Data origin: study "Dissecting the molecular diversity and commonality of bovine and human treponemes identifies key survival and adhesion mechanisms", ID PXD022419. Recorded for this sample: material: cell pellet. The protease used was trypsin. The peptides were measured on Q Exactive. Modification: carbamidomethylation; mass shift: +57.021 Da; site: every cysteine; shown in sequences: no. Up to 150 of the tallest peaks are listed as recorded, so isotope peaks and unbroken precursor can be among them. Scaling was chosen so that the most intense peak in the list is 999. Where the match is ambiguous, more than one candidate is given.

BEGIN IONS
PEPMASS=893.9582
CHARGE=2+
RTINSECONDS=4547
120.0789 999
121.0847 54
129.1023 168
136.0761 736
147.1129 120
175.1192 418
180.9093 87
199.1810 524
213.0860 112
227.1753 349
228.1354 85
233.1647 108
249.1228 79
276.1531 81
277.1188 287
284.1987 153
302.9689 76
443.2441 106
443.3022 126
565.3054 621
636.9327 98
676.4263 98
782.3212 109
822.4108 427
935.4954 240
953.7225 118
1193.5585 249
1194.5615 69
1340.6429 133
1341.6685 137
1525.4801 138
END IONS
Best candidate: ILGYFEELAADYGAVR, probability 0.99
Mods: none | Precursor error: +4.5 ppm | Matched intensity: 71% | Backbone bonds with an ion: 7 of 15 | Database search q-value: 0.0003 | Order not fixed by the main ion series: F5-E7, A9-D11, Y12-V15
Interpreted peaks: 120.0789 (immonium F); 136.0761 (immonium Y); 175.1192 (y1); 199.1810 (a2); 227.1753 (b2); 228.1354 (internal GAV); 249.1228 (internal FE-CO); 277.1188 (internal FE); 284.1987 (b3); 565.3054 (y5); 822.4108 (y8); 935.4954 (y9); 1340.6429 (y12)